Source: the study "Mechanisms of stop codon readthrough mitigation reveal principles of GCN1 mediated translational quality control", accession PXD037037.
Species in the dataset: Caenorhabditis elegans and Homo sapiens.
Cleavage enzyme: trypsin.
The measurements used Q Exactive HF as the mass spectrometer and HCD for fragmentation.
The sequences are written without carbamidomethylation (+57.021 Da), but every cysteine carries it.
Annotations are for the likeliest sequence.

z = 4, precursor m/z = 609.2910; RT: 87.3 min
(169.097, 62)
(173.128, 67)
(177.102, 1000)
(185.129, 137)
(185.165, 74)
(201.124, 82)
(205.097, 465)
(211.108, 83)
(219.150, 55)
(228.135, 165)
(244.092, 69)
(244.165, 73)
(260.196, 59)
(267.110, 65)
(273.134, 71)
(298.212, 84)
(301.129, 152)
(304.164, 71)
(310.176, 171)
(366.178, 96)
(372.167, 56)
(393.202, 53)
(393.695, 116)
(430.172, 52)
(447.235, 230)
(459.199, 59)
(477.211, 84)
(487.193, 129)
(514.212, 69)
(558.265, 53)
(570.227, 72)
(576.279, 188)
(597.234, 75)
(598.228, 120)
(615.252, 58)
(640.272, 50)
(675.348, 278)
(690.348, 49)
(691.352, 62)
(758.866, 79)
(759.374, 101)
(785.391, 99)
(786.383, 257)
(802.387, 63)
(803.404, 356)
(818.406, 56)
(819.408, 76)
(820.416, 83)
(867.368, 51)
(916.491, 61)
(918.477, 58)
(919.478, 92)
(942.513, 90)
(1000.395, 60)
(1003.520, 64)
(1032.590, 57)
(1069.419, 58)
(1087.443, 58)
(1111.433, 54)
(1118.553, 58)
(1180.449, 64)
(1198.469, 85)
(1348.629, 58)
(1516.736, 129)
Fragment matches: PA internal = 169.097 | SI-28 internal = 173.128 | a2 = 177.102 | SI internal = 201.124 | b2 = 205.097 | VQ internal = 228.135 | QD internal = 244.092 | EH internal = 267.110 | YH-28 internal = 273.134 | YH internal = 301.129 | b3 = 304.164 | y2 = 310.176 | VEH internal = 366.178 | AYH internal = 372.167 | y6-18^2 = 393.202 | y6-17^2 = 393.695 | EHY internal = 430.172 | y3 = 447.235 | DAYH internal = 487.193 | PATED internal = 514.212 | y4-18 = 558.265 | y4 = 576.279 | y5 = 675.348 | y13^2 = 758.866 | y13^2 13C = 759.374 | y6-18 = 785.391 | y6-17 = 786.383 | y6 = 803.404 | y7 = 916.491 | y8 = 1003.520 | y9 = 1118.553 | y11 = 1348.629 | y13 = 1516.736
Match: GFVQDAYHPATEDSIQVEHYK [firm, 99%]
Formula: C109H156N28O36
Precursor mass error: +4.6 ppm
Explained intensity: 70%
Bond coverage: 12 of 20
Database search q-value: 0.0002
Protein's organism: Caenorhabditis elegans
Order not shown by the fragments: G1-F2, Q4-H8, P9-A10, T11-E12, Y20-K21